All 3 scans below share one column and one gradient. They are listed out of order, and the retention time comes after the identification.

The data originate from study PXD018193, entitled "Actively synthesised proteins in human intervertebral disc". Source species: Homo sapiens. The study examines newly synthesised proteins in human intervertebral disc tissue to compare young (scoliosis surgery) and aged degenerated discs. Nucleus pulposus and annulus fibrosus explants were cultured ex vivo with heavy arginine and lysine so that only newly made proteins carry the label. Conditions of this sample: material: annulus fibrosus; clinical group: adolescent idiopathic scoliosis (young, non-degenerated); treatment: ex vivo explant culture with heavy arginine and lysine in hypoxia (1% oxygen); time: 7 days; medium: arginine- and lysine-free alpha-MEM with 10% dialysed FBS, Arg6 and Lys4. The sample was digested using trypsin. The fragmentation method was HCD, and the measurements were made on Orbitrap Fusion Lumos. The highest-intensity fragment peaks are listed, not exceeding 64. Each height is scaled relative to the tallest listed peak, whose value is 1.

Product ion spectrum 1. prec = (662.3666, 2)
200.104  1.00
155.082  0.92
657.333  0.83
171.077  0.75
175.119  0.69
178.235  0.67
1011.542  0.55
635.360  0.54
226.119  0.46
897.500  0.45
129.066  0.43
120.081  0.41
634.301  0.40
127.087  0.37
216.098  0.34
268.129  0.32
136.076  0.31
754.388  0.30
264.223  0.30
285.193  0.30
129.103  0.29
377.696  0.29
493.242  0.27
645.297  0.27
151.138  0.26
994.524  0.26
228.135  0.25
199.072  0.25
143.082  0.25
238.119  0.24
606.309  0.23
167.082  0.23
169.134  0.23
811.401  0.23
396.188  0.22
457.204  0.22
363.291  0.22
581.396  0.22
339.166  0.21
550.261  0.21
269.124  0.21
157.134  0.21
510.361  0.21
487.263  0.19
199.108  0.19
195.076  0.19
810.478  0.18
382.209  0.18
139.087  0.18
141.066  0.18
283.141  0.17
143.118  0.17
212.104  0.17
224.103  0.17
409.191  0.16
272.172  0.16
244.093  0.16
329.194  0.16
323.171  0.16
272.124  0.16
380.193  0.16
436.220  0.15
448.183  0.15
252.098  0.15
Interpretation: AGALNSNDAFVLK[Label:2H(4)]
Confidence: 99%
Competing matches: n/a
Fragment assignments:
y1+ 151.138
y2+ 264.223
y3+ 363.291
y4+ 510.361
y5+ 581.396
y8+ 897.500
y9+ 1011.542
b2+ 129.066
b3+ 200.104
y9-NH3+ 994.524
int NDAF 448.183
imm(F) 120.081
RT (min): 64.4

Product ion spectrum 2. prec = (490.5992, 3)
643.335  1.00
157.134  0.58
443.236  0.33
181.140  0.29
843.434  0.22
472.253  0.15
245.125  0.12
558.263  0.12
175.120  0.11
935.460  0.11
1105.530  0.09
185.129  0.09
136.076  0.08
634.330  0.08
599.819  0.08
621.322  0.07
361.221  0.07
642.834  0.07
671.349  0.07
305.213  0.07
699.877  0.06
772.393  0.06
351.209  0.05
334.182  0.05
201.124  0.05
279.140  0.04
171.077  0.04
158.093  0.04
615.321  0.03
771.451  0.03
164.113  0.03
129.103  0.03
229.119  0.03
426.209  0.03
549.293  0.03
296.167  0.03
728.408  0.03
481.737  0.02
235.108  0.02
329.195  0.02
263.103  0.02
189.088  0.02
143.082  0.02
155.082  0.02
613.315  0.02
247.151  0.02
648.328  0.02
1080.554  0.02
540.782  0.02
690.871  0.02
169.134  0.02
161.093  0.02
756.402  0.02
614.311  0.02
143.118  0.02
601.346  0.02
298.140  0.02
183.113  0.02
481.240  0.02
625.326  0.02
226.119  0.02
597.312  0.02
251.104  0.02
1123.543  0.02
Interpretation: AISTR[Label:13C(6)]YTLDFDR[Label:13C(6)]
Confidence: 99%
Competing matches: n/a
Fragment assignments:
y1+ 181.140
y2+ 296.167
y3+ 443.236
y4+ 558.263
y5+ 671.349
y6+ 772.393
y7+ 935.460
y8++ 549.293
y9++ 599.819
y10++ 643.335
y11++ 699.877
b2+ 185.129
y1-NH3+ 164.113
y2-NH3+ 279.140
y3-NH3+ 426.209
y8-NH3+ 1080.554
y8-NH3++ 540.782
y10-H2O++ 634.330
y11-H2O++ 690.871
a2+ 157.134
int ST-CO 161.093
int ST-H2O 171.077
int IS-H2O 183.113
int ST 189.088
int IS 201.124
int LD 229.119
int DF-CO 235.108
int DF 263.103
int STR[Label:13C(6)] 351.209
imm(Y) 136.076
RT (min): 56.8

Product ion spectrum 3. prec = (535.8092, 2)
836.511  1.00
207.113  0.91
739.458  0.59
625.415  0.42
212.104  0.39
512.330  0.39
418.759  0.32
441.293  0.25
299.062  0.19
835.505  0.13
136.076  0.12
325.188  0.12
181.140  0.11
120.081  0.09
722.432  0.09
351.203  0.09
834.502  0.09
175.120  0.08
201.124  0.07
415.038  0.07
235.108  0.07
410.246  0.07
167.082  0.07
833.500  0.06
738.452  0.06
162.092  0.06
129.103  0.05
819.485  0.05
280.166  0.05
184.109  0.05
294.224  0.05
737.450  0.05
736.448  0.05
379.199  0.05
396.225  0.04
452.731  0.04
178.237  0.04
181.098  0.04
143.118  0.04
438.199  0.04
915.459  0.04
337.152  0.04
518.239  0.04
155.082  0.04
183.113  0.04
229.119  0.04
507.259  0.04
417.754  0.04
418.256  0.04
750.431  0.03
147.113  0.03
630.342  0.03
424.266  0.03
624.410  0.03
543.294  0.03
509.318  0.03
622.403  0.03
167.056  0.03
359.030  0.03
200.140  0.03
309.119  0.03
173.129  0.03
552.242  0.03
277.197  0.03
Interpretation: SFPNLAFIR[Label:13C(6)]
Confidence: 99%
Competing matches: n/a
Fragment assignments:
y1+ 181.140
y2+ 294.224
y3+ 441.293
y4+ 512.330
y5+ 625.415
y6+ 739.458
y7+ 836.511
y7++ 418.759
b2+ 235.108
y2-NH3+ 277.197
y3-NH3+ 424.266
y6-NH3+ 722.432
y7-NH3+ 819.485
y7-NH3++ 410.246
a2+ 207.113
int PN-CO 184.109
int PN 212.104
int PNL 325.188
int PNLA 396.225
int PNLAF 543.294
imm(F) 120.081
RT (min): 100.0